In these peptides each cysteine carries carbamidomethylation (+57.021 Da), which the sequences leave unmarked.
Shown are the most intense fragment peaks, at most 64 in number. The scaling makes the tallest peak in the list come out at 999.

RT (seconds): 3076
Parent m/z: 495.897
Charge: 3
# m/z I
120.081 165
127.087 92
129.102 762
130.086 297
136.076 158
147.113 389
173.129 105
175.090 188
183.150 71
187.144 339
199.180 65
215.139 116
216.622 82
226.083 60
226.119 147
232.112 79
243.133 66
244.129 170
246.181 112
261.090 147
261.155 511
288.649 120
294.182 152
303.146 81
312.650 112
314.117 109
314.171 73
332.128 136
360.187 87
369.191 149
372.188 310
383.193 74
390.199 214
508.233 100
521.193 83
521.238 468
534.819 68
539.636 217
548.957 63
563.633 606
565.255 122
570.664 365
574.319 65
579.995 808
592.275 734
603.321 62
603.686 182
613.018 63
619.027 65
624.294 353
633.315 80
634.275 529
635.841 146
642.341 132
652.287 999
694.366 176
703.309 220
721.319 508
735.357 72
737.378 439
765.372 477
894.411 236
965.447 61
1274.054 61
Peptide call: YRGMGSLEAMENK, probability 99%
Monoisotopic mass: 1484.6752 Da; Bonds covered: 9 of 12; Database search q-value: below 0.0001; Protein match: Inosine-5'-monophosphate dehydrogenase (LOC113508532, A0A7E5X472); Location: 405-417
Fragment assignments: 129.102 = y1-H2O, 130.086 = y1-NH3, 136.076 = imm Y, 147.113 = y1, 215.139 = internal LE-CO, 243.133 = internal LE, 244.129 = y2-NH3, 261.090 = internal ME, 261.155 = y2, 303.146 = b2-NH3, 314.117 = internal EAM-H2O, 314.171 = internal LEA, 332.128 = internal EAM, 372.188 = y3-H2O, 383.193 = b7++, 390.199 = y3, 508.233 = b4, 521.238 = y4, 565.255 = b5, 592.275 = y5, 624.294 = a6, 634.275 = b6-H2O, 652.287 = b6, 703.309 = y6-H2O, 721.319 = y6, 737.378 = a7, 765.372 = b7, 894.411 = b8, 965.447 = b9

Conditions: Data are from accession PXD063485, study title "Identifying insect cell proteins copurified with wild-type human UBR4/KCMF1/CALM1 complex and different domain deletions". The sample was taken from Trichoplusia ni. Recorded for this sample: strain: High Five cells; material: purified recombinant human UBR4/KCMF1/CALM1 complex with copurified insect proteins; extract: HisTrap affinity and size-exclusion purification. The digest was prepared with trypsin. Acquired on Orbitrap Exploris 480 with HCD.